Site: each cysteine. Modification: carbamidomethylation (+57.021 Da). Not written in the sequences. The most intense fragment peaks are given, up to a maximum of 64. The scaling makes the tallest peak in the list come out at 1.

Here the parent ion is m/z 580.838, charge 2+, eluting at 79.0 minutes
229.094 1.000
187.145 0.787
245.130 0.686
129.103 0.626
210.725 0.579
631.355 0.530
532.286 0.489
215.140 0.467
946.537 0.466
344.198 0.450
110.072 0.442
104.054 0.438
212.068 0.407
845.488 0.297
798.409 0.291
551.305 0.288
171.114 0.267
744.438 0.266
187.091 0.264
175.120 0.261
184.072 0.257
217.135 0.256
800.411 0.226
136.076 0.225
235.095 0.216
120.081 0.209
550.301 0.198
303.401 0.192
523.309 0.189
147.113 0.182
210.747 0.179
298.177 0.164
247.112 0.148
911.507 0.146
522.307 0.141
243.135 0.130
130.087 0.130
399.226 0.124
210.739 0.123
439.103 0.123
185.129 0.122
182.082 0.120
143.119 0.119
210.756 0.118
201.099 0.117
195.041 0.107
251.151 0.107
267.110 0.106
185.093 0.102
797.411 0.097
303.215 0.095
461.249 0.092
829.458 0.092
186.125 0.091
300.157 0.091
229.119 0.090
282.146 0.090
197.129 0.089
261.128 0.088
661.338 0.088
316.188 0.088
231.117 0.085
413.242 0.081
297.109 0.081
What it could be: {"TLTTLVATNAR": 0.99}
Formula: C49H89N15O17
Monoisotopic mass: 1159.6561 Da
Bond coverage: 7 of 10
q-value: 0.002
Taxon: Drosophila melanogaster
Specificity: one end was not made by the enzyme
Interpreted peaks:
mz,ion
175.120,y1
461.249,y4
532.286,y5
631.355,y6
744.438,y7
845.488,y8
946.537,y9
215.140,b2
316.188,b3
197.129,b2-H2O
298.177,b3-H2O
399.226,b4-H2O
187.145,a2

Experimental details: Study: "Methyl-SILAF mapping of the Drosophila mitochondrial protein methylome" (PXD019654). Material from Drosophila melanogaster was analysed. Proteolysis: trypsin. The fragments were produced by HCD.